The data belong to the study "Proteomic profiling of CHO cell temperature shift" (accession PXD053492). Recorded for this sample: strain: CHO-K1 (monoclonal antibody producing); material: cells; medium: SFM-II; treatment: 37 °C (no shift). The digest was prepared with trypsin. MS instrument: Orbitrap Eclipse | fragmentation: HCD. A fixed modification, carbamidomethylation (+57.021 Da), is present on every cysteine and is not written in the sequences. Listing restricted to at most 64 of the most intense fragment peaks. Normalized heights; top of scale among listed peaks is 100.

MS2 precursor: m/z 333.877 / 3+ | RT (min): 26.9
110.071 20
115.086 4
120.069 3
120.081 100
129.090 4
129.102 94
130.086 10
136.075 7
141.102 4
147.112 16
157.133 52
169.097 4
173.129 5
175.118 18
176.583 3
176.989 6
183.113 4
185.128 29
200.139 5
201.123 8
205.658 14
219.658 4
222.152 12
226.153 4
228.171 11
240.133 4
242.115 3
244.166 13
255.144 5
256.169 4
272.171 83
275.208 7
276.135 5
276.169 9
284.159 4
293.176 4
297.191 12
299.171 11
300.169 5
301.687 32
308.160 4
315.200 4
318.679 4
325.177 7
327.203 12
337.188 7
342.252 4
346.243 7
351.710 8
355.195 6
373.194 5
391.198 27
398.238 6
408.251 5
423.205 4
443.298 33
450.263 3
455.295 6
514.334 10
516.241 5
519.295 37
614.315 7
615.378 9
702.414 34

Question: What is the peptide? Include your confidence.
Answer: IALSTAPAKK
ID confidence: 0.99
Alternatives: none close

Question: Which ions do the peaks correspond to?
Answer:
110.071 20 none
115.086 4 none
120.069 3 none
120.081 100 none
129.090 4 none
129.102 94 y1-H2O
130.086 10 y1-NH3
136.075 7 none
141.102 4 none
147.112 16 y1
157.133 52 a2
169.097 4 none
173.129 5 none
175.118 18 none
176.583 3 none
176.989 6 none
183.113 4 none
185.128 29 b2
200.139 5 none
201.123 8 none
205.658 14 none
219.658 4 none
222.152 12 y4++
226.153 4 none
228.171 11 none
240.133 4 int. APA
242.115 3 none
244.166 13 none
255.144 5 none
256.169 4 none
272.171 83 none
275.208 7 y2
276.135 5 none
276.169 9 none
284.159 4 none
293.176 4 none
297.191 12 int. PAK
299.171 11 none
300.169 5 none
301.687 32 none
308.160 4 none
315.200 4 none
318.679 4 none
325.177 7 none
327.203 12 none
337.188 7 none
342.252 4 none
346.243 7 y3
351.710 8 y7++
355.195 6 none
373.194 5 none
391.198 27 none
398.238 6 none
408.251 5 y8++
423.205 4 none
443.298 33 y4
450.263 3 none
455.295 6 none
514.334 10 y5
516.241 5 none
519.295 37 none
614.315 7 none
615.378 9 y6
702.414 34 y7

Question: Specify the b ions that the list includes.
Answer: b2.

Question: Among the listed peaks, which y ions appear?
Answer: y1, y2, y3, y4, y5, y6, y7 and y8.

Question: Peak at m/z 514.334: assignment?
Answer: The ion at m/z 514.334 is y5, corresponding to the last 5 residues (APAKK), charge 1+.

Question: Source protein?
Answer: E3 ubiquitin-protein ligase RBBP6 (Rbbp6, A0A9J7FVJ3), residues 1199 to 1208.